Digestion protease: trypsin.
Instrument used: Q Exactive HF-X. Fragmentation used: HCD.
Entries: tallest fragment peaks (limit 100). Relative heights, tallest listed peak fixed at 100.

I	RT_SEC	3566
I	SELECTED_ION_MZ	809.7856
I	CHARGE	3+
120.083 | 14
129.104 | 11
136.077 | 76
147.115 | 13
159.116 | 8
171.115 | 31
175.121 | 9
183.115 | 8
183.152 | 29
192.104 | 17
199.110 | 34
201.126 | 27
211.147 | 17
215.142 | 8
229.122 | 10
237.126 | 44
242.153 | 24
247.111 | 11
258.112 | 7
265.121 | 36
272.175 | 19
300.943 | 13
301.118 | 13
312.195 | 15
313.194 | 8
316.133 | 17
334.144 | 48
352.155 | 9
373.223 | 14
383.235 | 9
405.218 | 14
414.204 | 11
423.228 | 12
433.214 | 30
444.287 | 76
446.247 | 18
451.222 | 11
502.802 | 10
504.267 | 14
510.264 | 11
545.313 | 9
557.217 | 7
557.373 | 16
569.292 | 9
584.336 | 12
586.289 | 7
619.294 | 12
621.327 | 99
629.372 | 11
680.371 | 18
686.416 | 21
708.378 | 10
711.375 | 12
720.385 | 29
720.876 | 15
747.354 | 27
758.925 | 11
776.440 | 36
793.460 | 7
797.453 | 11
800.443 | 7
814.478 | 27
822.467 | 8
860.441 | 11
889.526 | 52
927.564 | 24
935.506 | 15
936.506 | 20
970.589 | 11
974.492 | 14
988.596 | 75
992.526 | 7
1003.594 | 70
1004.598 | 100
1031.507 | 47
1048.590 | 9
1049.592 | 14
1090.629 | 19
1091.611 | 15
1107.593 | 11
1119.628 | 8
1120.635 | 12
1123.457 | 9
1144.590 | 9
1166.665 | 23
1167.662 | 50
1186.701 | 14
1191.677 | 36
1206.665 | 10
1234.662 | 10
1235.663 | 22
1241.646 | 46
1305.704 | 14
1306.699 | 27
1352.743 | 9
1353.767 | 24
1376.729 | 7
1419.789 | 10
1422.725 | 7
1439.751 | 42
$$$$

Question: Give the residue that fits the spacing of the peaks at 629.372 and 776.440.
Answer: Measured gap 147.068 versus residue mass 147.068: a match to phenylalanine (F).

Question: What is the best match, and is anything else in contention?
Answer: KQTGTLFLVPTPIGNLQDMTPR [99%]

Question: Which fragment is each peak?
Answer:
Imm-F	120.08
y1	175.12
y2	272.18
y3	373.22
y4	504.27
y5	619.29
y11++	621.33
b6	629.37
y13-H2O++	711.38
y13++	720.39
y6	747.35
b7	776.44
y7	860.44
b8	889.53
b9-H2O	970.59
y8	974.49
b9	988.60
y9	1031.51
y10	1144.59
b11	1186.70
y11	1241.65
y13-NH3	1422.73
y13	1439.75
Apparently also in the isolation window: TPIADALNLYLQER [z=2] - b2 199.11, b3 312.20, b4 383.24, y4 545.31, y5 708.38, y7 935.51, y8 1048.59, y9 1119.63, y10 1234.66, y11 1305.70